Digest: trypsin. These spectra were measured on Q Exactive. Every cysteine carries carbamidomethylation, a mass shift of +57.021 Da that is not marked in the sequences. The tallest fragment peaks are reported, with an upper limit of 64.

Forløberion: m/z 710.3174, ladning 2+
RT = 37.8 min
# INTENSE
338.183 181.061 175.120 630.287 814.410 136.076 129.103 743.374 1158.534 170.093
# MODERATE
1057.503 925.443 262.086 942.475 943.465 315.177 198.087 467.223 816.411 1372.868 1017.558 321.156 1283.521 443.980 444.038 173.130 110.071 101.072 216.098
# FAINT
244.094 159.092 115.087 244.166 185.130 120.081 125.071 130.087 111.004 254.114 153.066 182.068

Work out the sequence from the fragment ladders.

Precursor at m/z 710.3174 and 2+, hence neutral mass 1418.620 Da.

y ions: C-terminus first, starting mass water plus a proton (19.018):
y1 175.120: +156.102 = R
y2 338.183: +163.063 = Y
y3 467.223: +129.040 = E
y4 630.287: +163.064 = Y
y5 743.374: +113.087 = L/I
y6 814.410: +71.036 = A
y7 942.475: +128.065 = Q
y8 1057.503: +115.028 = D
y9 1158.534: +101.031 = T
Gap from the last y ion to MH+: 261.09 = a mass that would fit C(+57.02) + T, or F + N, or M(+15.99) + N

The steps fix <gap 261.09>TDQALYEYR, where a mass stands for residues that they leave open. L is written for L/I.

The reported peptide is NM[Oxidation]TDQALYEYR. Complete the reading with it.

NM[Oxidation] weighs 261.078, for the gap of 261.09.
Whole peptide: calculated 1418.614 Da, measured 1418.620.

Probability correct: 99%
Matched peaks: 101.07 (Q immonium), 136.08 (Y immonium), 175.12 (y1+), 185.13 (internal-AL), 198.09 (b2-CH4SO+), 216.10 (internal-DQ-CO), 244.09 (internal-DQ), 262.09 (b2+), 321.16 (y2-NH3+), 338.18 (y2+), 467.22 (y3+), 630.29 (y4+), 743.37 (y5+), 814.41 (y6+), 925.44 (y7-NH3+), 942.48 (y7+), 1057.50 (y8+), 1158.53 (y9+)